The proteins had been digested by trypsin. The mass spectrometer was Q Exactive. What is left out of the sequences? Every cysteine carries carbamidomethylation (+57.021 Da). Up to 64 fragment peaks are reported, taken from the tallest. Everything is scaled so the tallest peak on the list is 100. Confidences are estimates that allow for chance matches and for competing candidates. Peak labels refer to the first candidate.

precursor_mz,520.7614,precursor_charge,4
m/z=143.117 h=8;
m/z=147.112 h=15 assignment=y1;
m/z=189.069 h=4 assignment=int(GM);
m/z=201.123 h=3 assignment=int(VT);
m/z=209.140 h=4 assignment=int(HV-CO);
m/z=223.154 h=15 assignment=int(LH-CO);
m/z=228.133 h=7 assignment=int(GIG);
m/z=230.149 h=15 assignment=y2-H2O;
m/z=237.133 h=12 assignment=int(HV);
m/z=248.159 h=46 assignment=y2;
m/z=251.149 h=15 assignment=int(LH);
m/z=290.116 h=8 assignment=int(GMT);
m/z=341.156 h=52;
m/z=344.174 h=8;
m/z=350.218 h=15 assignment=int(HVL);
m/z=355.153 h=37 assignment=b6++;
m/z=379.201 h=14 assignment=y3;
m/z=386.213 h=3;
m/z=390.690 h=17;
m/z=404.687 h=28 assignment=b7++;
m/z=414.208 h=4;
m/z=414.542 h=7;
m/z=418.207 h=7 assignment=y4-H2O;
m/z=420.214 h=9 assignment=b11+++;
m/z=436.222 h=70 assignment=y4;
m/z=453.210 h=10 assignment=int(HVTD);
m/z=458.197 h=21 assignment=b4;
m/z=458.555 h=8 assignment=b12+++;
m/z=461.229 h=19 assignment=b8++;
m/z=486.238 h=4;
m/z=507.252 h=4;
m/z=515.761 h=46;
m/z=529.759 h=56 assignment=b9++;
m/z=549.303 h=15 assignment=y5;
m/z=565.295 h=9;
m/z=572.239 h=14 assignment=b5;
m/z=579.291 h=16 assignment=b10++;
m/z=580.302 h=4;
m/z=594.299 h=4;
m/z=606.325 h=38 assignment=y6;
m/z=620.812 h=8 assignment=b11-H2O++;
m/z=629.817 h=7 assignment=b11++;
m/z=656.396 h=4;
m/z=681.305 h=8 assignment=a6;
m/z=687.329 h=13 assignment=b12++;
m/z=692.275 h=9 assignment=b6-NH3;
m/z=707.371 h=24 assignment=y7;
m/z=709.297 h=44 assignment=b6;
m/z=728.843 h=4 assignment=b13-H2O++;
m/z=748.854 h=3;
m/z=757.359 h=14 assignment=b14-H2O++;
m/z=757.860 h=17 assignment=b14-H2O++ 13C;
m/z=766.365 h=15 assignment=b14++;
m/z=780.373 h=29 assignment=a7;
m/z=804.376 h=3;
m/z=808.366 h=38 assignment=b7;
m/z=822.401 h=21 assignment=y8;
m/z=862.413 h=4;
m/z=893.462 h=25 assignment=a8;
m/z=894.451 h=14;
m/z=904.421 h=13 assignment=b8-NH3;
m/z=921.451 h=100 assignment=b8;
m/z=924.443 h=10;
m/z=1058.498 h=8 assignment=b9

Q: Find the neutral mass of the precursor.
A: 2079.016 Da [(m/z − 1.00728) × 4].

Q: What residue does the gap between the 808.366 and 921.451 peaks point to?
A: Gap of 113.085 observed, consistent with residue mass 113.084 for leucine or isoleucine (L/I).

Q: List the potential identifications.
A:
  ADRDNHVLHVTDTGIGMTK, 0.99